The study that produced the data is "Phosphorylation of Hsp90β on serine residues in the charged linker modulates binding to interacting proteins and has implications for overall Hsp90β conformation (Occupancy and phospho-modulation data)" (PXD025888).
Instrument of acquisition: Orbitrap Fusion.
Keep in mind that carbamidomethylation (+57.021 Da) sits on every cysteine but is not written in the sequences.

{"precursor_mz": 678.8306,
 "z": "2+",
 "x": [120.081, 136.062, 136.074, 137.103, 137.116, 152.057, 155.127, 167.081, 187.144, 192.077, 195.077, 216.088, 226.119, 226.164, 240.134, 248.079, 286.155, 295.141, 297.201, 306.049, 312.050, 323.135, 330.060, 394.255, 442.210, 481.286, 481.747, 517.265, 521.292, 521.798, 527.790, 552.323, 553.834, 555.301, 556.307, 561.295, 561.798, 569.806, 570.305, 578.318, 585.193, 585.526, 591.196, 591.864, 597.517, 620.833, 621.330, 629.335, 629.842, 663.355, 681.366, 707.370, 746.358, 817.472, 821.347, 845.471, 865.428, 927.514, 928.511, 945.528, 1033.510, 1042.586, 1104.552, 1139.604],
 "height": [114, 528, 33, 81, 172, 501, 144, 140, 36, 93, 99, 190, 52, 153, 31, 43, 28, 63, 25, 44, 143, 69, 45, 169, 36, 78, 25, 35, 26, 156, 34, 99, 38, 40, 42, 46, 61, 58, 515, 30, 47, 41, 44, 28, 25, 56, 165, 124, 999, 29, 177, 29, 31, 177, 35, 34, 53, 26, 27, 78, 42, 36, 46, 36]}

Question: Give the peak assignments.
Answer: 155.127: y1; 226.164: y2; 297.201: y3; 394.255: y4; 481.286: y5; 552.323: y6; 681.366: y7; 817.472: y8; 945.528: y9; 1042.586: y10; 521.798: y10++; 137.116: y1-H2O; 663.355: y7-H2O; 927.514: y9-H2O; 928.511: y9-NH3; 556.307: y11-H3PO4++; 442.210: b4-H3PO4; 578.318: b5-H3PO4; 865.428: b8-H3PO4; 481.747: b9-H3PO4++; 1033.510: b10-H3PO4; 517.265: b10-H3PO4++; 1104.552: b11-H3PO4; 629.842: precursor-H3PO4++; 226.119: internal PQ; 240.134: internal PAA; 120.081: immonium F

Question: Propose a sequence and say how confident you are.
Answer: FS(+79.97)PQK(+8.01)EASPAAK(+8.01) (almost certain)

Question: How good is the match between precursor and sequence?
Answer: The calculated m/z comes out at 678.8301, for an error of +0.7 ppm.